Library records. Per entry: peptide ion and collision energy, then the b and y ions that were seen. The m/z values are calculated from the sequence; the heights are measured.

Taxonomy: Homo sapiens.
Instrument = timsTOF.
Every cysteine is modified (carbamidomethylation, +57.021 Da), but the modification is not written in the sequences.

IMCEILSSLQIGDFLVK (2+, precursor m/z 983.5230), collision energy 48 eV
245.1318 49 b2
405.1625 28 b3
506.3337 37 y4
534.2051 90 b4
621.3607 44 y5
647.2891 100 b5
678.3821 45 y6
760.3732 29 b6
791.4662 53 y7
847.4052 19 b7
919.5247 32 y8
1032.6088 18 y9
1047.5214 26 b9
1119.6409 25 y10
1206.6729 15 y11
1319.7570 56 y12
1432.8409 32 y13

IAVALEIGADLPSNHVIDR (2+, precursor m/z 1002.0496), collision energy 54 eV
355.2340 62 b4
403.2299 77 y3
468.3181 72 b5
597.3607 100 b6
639.3573 29 y5
710.4447 50 b7
753.4002 47 y6
767.4662 87 b8
937.4850 68 y8
953.5302 56 b10
1050.5691 39 y9
1066.6143 50 b11
1236.6332 19 y11
1293.6545 39 y12
1535.7812 61 y14

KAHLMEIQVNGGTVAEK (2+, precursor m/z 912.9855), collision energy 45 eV
337.1983 100 b3
347.1925 75 y3
547.3086 94 y5
604.3301 67 y6
661.3516 75 y7
710.3654 66 b6
823.4495 9 b7
951.5081 50 b8
1050.5764 62 b9

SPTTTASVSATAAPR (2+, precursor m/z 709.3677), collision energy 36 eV
586.3307 85 y6
646.3043 71 b7
673.3628 10 y7
859.4632 100 y9
930.5003 70 y10
1031.5480 39 y11

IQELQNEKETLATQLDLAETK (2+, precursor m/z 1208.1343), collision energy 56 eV
448.2402 71 y4
561.3243 52 y5
612.3351 51 b5
676.3512 64 y6
726.3781 100 b6
917.4938 46 y8
1089.5786 69 y10
1303.7103 46 y12

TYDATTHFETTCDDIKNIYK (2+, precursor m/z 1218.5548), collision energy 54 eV
537.3031 31 y4
653.2777 68 b6
778.4822 71 y6
893.5091 12 y7
937.4050 44 b8
1066.4476 79 b9
1167.4952 100 b10
1168.5667 20 y9

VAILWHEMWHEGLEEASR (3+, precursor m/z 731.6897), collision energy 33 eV
284.1969 23 b3
333.1881 100 y3
397.2809 40 b4
462.2307 48 y4
514.2438 44 y9^2
591.2733 54 y5
652.3239 54 b10^2
704.3574 83 y6
716.8452 37 b11^2
737.3250 42 y12^2
761.3788 57 y7
801.8979 52 b13^2
805.8544 32 y13^2
849.4617 39 b7
890.4214 39 y8
898.8941 59 y14^2
955.4362 51 y15^2
980.5023 47 b8
1011.9781 44 y16^2
1166.5815 23 b9

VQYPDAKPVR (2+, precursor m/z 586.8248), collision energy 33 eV
228.1343 100 b2
371.2401 75 y3
499.3351 59 y4
570.3722 52 y5
685.3992 42 y6
782.4519 89 y7
945.5153 76 y8
998.5306 30 b9

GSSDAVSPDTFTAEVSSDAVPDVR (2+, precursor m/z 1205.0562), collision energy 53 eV
486.2671 100 y4
517.2253 29 b6
585.3355 12 y5
604.2573 20 b7
656.3726 15 y6
771.3995 16 y7
945.4636 53 y9
1044.5320 19 y10
1064.4531 23 b11
1165.5007 19 b12
1236.5378 7 b13

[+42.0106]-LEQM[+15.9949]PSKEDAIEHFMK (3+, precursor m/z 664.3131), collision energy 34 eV
402.7073 72 y6^2
425.2217 56 y3
495.7393 54 y8^2
562.2806 39 y4
624.3081 100 y10^2
691.3232 92 y5
716.3505 92 y12^2
804.4073 63 y6
875.4444 91 y7
1119.5139 67 y9

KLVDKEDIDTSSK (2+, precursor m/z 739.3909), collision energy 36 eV
321.1768 61 y3
422.2245 9 y4
456.2816 100 b4
584.3766 32 b5
650.3356 55 y6
765.3625 60 y7
828.4462 36 b7
894.4051 8 y8
941.5302 55 b8
1056.5571 46 b9
1137.5270 45 y10

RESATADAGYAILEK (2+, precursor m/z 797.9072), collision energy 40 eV
389.2395 100 y3
502.3235 59 y4
573.3607 56 y5
616.3049 69 b6
731.3318 62 b7
802.3690 55 b8
859.3904 20 b9
1022.4537 74 b10
1093.4908 43 b11
1206.5750 56 b12

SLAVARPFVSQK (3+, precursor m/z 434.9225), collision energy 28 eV
275.1714 39 y2
353.2001 48 y6^2
362.2034 67 y3
442.2660 31 b5
516.3035 39 y9^2
608.3402 14 y5
608.3641 27 y11^2
705.3930 100 y6

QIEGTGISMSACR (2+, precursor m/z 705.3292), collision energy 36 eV
242.1499 70 b2
371.1925 62 b3
493.2188 87 y4
529.2617 72 b5
586.2831 53 b6
624.2592 11 y5
711.2913 100 y6
824.3753 80 y7
881.3968 88 y8
982.4445 21 y9
1004.4717 45 b10
1039.4659 52 y10
1168.5085 27 y11
1281.5925 28 y12